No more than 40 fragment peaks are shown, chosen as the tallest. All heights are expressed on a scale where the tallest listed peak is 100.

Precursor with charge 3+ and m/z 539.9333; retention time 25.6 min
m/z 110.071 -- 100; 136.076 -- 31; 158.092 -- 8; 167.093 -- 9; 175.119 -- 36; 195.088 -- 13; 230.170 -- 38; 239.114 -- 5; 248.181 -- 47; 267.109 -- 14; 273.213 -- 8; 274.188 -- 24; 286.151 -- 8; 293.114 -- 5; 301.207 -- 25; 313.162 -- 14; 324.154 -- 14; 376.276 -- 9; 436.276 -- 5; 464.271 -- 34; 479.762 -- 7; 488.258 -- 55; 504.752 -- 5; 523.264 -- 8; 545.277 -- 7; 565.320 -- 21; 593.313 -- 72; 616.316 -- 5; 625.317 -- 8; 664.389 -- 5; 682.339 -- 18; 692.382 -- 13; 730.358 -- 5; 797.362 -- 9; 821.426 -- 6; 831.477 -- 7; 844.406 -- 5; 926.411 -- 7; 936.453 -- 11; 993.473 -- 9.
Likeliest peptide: [TMT6plex]-AYEVEDGHGQQR 99%
Modified residues: a TMT 6/10/11-plex tag on the N-terminus; Elemental formula: C65[13C]4H105N20[15N]O24; Precursor mass error: +2.2 ppm; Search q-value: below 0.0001; Neutral mass: 1616.778 Da; Residues the ladder does not order: G9-Q11
Assigned peaks: {"imm(H)": 110.071, "imm(Y)": 136.076, "y1-NH3": 158.092, "internal GH-CO": 167.093, "y1": 175.119, "internal GH": 195.088, "cleaved tag": 230.170, "a1": 273.213, "y2-NH3": 286.151, "internal YE": 293.114, "b1": 301.207, "y5^2": 313.162, "a2": 436.276, "b2": 464.271, "y4": 488.258, "a3": 565.320, "b3": 593.313, "y5": 625.317, "a4": 664.389, "y6": 682.339, "b4": 692.382, "y7": 797.362, "b5": 821.426, "y8": 926.411, "b6": 936.453, "b7": 993.473}

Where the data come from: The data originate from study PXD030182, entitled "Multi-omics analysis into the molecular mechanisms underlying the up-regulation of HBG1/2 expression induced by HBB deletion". Organism: Homo sapiens. Sample details: strain: HUDEP2; material: cells; mixed conditions: wild type and HBB knockout. The enzyme used for digestion was trypsin. The peptide ions were fragmented by HCD; the mass spectrometer was LTQ Orbitrap.